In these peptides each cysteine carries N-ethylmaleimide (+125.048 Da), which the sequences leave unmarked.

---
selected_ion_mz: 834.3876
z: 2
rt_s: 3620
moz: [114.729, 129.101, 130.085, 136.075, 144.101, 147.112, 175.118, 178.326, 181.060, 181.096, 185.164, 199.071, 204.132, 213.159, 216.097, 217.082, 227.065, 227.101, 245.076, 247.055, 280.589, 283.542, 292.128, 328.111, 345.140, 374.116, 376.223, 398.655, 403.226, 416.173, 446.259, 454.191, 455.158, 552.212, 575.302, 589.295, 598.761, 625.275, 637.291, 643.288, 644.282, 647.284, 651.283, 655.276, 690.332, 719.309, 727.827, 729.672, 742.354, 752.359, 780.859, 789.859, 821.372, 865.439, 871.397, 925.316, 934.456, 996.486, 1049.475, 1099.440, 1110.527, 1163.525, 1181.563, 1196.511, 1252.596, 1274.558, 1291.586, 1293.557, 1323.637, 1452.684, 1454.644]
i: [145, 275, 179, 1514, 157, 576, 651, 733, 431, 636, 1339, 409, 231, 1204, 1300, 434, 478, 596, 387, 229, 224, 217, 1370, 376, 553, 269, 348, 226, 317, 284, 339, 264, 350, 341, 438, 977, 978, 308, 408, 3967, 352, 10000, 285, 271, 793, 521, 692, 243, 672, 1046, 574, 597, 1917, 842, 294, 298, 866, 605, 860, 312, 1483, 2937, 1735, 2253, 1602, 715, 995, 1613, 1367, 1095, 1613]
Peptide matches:
* SQEAAANMLYGEIDR | 99%
Elemental formula: C69H110N20O26S | Backbone bonds with an ion: 11 of 14 | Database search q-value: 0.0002
Annotation: 175.12 y1+ | 403.23 y3+ | 589.30 y5+ | 752.36 y6+ | 865.44 y7+ | 996.49 y8+ | 1110.53 y9+ | 1181.56 y10+ | 1252.60 y11+ | 1323.64 y12+ | 1452.68 y13+ | 216.10 b2+ | 345.14 b3+ | 416.17 b4+ | 199.07 b2-NH3+ | 328.11 b3-NH3+ | 655.28 b7-NH3+ | 136.08 Imm-Y

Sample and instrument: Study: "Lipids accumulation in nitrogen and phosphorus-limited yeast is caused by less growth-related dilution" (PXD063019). The study covers Yarrowia lipolytica and Rhodotorula toruloides. Experimental condition: strain: IFO0880; material: cells; method: label-free data-dependent acquisition, Orbitrap Fusion Lumos. The protease used was trypsin. Fragmentation type: HCD.